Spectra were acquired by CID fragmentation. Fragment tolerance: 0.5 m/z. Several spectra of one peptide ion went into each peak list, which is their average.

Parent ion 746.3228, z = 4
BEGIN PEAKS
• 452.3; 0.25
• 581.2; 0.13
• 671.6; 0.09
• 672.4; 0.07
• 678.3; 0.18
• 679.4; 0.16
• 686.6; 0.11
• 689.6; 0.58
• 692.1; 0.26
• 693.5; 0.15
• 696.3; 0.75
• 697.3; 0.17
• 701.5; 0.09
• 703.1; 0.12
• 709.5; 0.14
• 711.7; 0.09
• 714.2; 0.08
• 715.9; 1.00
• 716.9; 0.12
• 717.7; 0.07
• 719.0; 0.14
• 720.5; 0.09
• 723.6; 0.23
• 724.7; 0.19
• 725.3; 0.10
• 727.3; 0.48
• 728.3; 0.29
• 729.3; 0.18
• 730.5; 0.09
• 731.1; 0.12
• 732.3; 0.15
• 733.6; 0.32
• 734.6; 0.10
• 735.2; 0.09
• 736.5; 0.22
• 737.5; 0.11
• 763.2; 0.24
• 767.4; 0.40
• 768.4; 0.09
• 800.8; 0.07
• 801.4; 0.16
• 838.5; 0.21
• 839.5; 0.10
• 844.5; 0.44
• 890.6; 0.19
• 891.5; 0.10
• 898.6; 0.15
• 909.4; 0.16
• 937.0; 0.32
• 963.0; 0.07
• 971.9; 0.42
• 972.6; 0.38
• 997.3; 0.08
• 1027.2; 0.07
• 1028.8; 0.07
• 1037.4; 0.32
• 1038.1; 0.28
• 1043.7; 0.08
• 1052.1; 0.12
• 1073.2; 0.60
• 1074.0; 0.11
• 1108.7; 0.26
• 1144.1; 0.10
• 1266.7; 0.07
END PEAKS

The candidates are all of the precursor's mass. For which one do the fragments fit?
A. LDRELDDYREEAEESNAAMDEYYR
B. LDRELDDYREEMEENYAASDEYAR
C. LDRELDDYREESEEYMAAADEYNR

Answer: C
b and y ion matches: 6 for A, 5 for B and 22 for C.

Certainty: 99%
Fragment assignments: 452.3 is y3 | 581.2 is y4 | 696.3 is y5 | 767.4 is y6 | 838.5 is y7 | 909.4 is y8 | 890.6 is b14++ | 971.9 is b15++ | 1037.4 is b16++ | 1073.2 is b17++ | 715.9 is b17+++ | 1108.7 is b18++ | 1144.1 is b19++ | 844.5 is b21+++ | 937.0 is b23+++ | 678.3 is y5-H2O | 963.0 is b15-H2O++ | 697.3 is y5 13C | 768.4 is y6 13C